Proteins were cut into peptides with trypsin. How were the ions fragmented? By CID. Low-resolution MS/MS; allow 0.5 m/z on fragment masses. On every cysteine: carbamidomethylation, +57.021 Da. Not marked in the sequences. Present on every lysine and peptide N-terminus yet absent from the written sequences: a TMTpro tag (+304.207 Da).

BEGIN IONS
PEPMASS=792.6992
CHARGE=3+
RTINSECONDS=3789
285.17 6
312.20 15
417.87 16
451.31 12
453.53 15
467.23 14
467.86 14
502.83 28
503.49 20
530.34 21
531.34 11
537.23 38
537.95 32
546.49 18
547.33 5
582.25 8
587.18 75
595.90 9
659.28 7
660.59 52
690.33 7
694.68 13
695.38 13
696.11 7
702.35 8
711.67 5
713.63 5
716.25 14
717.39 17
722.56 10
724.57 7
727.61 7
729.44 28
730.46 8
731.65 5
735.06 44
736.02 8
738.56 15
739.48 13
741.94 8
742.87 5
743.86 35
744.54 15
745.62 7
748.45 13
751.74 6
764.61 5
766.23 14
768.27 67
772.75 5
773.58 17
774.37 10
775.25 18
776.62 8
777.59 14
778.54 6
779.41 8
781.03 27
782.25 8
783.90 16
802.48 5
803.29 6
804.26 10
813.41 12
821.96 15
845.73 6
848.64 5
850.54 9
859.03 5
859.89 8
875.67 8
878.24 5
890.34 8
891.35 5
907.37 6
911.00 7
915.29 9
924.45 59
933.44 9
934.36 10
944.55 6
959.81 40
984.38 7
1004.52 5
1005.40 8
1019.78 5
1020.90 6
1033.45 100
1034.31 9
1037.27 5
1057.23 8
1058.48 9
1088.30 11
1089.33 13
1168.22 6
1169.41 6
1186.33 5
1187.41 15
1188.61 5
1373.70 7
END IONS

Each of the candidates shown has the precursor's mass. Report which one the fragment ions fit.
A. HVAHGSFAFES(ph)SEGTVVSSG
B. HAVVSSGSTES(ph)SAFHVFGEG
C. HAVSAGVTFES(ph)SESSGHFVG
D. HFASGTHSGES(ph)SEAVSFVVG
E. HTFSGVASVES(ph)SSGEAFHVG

E.

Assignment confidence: 0.95
What each peak is:
| m/z | ion |
|---|---|
| 312.20 | y3 |
| 417.87 | b5++ |
| 467.23 | b6++ |
| 502.83 | b7++ |
| 530.34 | y5 |
| 546.49 | b8++ |
| 595.90 | b9++ |
| 659.28 | y6 |
| 660.59 | b10++ |
| 690.33 | b3 |
| 716.25 | y7 |
| 722.56 | y14++ |
| 738.56 | b12-H3PO4++ |
| 743.86 | b11++ |
| 777.59 | b4 |
| 778.54 | b4 iso1 |
| 803.29 | y8 |
| 821.96 | b13-H2O++ |
| 850.54 | b14-H2O++ |
| 859.89 | b14++ |
| 890.34 | y9 |
| 891.35 | y9 iso1 |
| 933.44 | b6 |
| 959.81 | b16++ |
| 1004.52 | b7 |
| 1033.45 | b17++ |
| 1057.23 | y10 |
| 1186.33 | y11 |